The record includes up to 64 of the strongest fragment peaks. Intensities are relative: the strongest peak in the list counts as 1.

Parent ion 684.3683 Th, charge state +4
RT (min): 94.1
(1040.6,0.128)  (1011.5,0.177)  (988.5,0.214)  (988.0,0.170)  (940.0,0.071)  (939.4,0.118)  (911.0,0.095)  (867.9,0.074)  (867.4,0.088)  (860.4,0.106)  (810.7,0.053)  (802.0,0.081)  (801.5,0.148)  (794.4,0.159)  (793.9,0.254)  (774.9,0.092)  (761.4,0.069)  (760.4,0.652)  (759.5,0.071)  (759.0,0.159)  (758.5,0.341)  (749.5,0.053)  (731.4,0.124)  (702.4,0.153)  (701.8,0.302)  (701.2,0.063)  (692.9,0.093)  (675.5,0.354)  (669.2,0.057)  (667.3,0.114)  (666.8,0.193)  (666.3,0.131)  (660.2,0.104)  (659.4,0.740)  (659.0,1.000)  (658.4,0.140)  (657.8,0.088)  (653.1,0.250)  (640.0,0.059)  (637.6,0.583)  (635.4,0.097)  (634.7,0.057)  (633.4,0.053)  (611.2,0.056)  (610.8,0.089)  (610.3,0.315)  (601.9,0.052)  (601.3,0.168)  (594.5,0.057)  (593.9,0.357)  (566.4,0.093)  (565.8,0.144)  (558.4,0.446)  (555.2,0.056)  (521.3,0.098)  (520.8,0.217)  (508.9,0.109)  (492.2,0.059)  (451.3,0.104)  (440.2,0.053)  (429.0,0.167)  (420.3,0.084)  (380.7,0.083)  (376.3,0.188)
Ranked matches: {"[TMTpro]-APGETPGSFALESAVDELAHK[TMTpro]": "very high, 99%"}
Chemical formula: C109[13C]14H194N26[15N]4O39 | Monoisotopic mass: 2733.4471 Da | Backbone bonds with an ion: 13 of 20 | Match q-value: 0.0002 | Species: Streptomyces formicae | Measured neutral mass: 2733.444 Da
Assignments:
y1: 451.3
y6(2+): 508.9
y7(2+): 558.4
y8(2+): 593.9
y9(2+): 637.6
y10(2+): 701.8
y11(2+): 758.5
y12(2+): 793.9
y13(2+): 867.4
y14(2+): 911.0
y15(2+): 939.4
y16(2+): 988.0
y16(3+): 659.0
b1: 376.3
b5: 760.4
b10(2+): 610.3
b11(2+): 666.8
b12(2+): 731.4
b13(2+): 774.9
b15(2+): 860.4
y11-H2O(2+): 749.5
b10-H2O(2+): 601.3
b14-H2O(2+): 801.5
y3 or b4: 659.4
b5 M+1: 761.4

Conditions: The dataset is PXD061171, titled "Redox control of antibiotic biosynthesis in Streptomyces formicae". Sample: Streptomyces formicae. Recorded for this sample: material: whole-cell biomass; medium: SFM agar; time: 5 days growth. Protein digestion was performed with trypsin. Spectra from Orbitrap Eclipse, fragmentation method CID. Fragment masses are of low resolution, good to about 0.5 m/z.